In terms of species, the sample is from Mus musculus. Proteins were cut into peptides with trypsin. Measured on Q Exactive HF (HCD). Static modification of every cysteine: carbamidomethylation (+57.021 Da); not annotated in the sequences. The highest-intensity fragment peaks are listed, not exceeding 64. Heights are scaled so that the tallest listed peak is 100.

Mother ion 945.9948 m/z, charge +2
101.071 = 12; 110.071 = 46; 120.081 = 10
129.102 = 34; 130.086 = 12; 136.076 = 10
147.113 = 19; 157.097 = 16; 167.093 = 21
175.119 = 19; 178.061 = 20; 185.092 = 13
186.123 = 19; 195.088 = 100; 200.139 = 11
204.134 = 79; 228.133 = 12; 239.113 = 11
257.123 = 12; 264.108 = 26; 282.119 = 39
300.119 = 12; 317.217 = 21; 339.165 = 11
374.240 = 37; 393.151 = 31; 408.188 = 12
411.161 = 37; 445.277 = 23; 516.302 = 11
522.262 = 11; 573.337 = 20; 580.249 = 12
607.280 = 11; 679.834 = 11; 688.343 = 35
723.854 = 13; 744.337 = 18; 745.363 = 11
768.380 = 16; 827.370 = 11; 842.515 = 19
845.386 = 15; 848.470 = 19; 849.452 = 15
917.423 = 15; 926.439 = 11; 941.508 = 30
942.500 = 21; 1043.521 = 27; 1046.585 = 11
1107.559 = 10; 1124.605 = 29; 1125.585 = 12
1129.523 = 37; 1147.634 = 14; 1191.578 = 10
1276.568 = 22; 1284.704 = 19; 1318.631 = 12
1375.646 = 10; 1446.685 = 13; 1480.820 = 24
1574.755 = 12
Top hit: GHSEPVHTVVFQGAAGIGK
Certainty: confident, 99%
Molecular formula: C84H131N25O25
Cleavages seen: 14 of 18
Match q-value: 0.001
Protein match: NACHT, LRR and PYD domains-containing protein 3 (Nlrp3, Q8R4B8)
Precursor neutral mass: 1889.975 Da
Residues the ladder does not order: G1-H2, P5-V6, F11-Q12
What each peak is: b2 = 195.09 | y2 = 204.13 | immonium H = 110.07 | b3 = 282.12 | y4 = 374.24 | b4 = 411.16 | b13^2 = 688.34 | y1-H2O = 129.10 | b4-H2O = 393.15 | b10 = 1043.52 | b3-H2O = 264.11 | y15 = 1480.82 | y5 = 445.28 | y3 = 317.22 | a2 = 167.09 | y7 = 573.34 | y1 = 147.11 | y13 = 1284.70 | y9 = 848.47 | y2-H2O = 186.12 | b7 = 744.34 | b8 = 845.39 | y12 = 1147.63 | b14^2 = 723.85 | b14 = 1446.69 | immonium Q = 101.07 | GIG internal = 228.13 | b12 = 1318.63 | y1-NH3 = 130.09 | QGA internal = 257.12 | b16 = 1574.76 | b8-H2O = 827.37 | y11 = 1046.59 | b13-NH3^2 = 679.83 | b6 = 607.28 | b10^2 = 522.26 | HT internal = 239.11 | b9-H2O = 926.44 | immonium F = 120.08